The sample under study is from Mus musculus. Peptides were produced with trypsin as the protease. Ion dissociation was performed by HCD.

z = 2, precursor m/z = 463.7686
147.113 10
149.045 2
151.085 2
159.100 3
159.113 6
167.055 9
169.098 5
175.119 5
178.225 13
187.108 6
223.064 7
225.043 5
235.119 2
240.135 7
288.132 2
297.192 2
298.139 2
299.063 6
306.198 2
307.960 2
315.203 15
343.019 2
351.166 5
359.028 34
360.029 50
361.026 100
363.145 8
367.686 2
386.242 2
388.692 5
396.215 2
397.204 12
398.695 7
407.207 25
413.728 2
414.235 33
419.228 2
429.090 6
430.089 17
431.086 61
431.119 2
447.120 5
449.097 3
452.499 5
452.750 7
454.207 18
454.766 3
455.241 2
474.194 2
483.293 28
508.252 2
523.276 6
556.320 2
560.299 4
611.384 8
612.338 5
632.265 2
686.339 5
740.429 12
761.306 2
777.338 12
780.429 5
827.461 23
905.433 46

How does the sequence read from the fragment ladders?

The precursor at m/z 463.7686, charge 2+, has a neutral mass of 925.523 Da.

The y series is read from the C-terminus and starts from water plus a proton (19.018):
y1 147.113: +128.095 = K
y3 315.203: +168.090 = a gap consistent with A + P
y4 386.242: +71.039 = A
y5 483.293: +97.051 = P
y6 611.384: +128.091 = K
y7 740.429: +129.045 = E
y8 827.461: +87.032 = S
Intact peptide (MH+) less the final y ion: 99.07 = V

With a proton (1.007) as the starting point, the b ladder from the N-terminus reads:
b2 187.108: +186.101 = a gap consistent with S + V
b? 612.338: +425.230 = a gap that this step does not resolve
b? 780.429: +168.091 = a gap consistent with A + P
Taking water and the last b ion from MH+ leaves 128.09 = K

These steps get as far as VSEKPA[gap 168.091]K, leaving the gaps open.

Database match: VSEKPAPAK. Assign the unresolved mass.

The gap of 168.091 is PA, calculated 168.090.
The peptide's calculated mass is 925.523 Da.

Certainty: almost certain
Annotation: 147.113: y1, 315.203: y3, 386.242: y4, 483.293: y5, 611.384: y6, 306.198: y6 2+, 740.429: y7, 827.461: y8, 414.235: y8 2+, 187.108: b2, 612.338: b6, 780.429: b8, 297.192: y3-H2O, 169.098: b2-H2O, 298.139: b3-H2O, 159.113: a2, 454.766: parent-H2O 2+, 240.135: APA internal